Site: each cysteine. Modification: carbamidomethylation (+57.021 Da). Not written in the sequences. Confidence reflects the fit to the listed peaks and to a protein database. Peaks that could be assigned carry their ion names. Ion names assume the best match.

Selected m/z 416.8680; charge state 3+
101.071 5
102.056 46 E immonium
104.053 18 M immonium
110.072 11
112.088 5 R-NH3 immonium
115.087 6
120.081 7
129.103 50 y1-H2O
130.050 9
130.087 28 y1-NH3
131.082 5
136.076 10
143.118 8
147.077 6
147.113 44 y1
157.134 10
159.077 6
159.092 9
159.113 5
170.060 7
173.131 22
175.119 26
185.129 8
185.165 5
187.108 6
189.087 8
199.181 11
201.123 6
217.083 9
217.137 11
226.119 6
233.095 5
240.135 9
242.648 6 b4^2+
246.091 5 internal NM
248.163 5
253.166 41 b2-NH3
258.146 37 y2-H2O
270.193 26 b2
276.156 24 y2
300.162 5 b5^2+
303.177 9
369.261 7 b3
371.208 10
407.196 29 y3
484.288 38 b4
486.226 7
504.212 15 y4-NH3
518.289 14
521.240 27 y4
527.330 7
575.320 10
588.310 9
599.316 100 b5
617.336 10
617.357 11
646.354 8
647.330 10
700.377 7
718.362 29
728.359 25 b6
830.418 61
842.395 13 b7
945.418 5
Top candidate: LRVDDENMEK - very high
PTMs: none
Formula: C50H85N15O20S
Precursor error: +0.5 ppm
Protein match: Uncharacterized protein (Tb03.48K5.840, Q582N1)
Organism: Trypanosoma brucei
Stretches of unproven order: L1-R2

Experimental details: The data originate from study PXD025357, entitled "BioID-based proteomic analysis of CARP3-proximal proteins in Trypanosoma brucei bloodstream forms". This one is from Trypanosoma brucei. The digesting enzyme was trypsin. The spectra were recorded on Q Exactive. Where isotope peaks gave a fragment's charge, it was converted to its singly charged m/z.